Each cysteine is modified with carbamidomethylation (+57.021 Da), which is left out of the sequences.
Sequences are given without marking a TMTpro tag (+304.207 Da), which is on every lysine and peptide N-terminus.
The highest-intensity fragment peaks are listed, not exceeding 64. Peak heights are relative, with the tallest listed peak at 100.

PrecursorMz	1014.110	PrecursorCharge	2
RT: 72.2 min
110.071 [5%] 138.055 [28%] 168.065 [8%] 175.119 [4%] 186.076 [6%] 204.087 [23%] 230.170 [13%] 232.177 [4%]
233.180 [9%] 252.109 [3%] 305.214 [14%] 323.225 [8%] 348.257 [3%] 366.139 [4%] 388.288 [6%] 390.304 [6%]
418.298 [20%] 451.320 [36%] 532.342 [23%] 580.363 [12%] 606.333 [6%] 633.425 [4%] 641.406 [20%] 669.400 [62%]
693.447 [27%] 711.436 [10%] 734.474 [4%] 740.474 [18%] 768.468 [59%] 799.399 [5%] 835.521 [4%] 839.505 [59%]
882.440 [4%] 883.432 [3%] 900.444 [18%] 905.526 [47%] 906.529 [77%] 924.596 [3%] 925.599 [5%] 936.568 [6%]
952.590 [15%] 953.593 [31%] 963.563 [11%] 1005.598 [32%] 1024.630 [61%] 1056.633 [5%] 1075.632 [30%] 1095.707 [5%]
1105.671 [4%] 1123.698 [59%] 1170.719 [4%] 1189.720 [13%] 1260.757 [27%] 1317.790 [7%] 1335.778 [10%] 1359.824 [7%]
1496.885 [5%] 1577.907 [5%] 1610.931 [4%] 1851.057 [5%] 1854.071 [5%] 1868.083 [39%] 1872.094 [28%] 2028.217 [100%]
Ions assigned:
b(3)	669.400
b(5)	839.505
b(4)	768.468
y(5)	905.526
y(1)	451.320
p-NH3++	1005.598
y(7)	1075.632
y(3)	693.447
b(2)	532.342
b(1)	418.298
a(3)	641.406
a(4)	740.474
b(6)	952.590
cleaved tag	305.214
y(2)	580.363
a(1)	390.304
H immonium	110.071
b(8)-NH3	1105.671
a(6)	924.596
Suggested sequence: LNHVAIAVPDLEK (99%)
Modifications: only the fixed ones
Elemental formula: C80[13C]14H157N19[15N]4O25
Calculated monoisotopic mass: 2026.2072 Da
Cleavages seen: 10 of 12
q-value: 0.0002
Observed mass: 2026.205 Da
Residues the ladder does not order: A7-V8, P9-D10

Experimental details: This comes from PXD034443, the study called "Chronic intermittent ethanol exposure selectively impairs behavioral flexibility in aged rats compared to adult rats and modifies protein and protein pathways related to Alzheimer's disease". This sample is of Rattus norvegicus origin. Cleavage enzyme: trypsin. Which instrument? Q Exactive HF.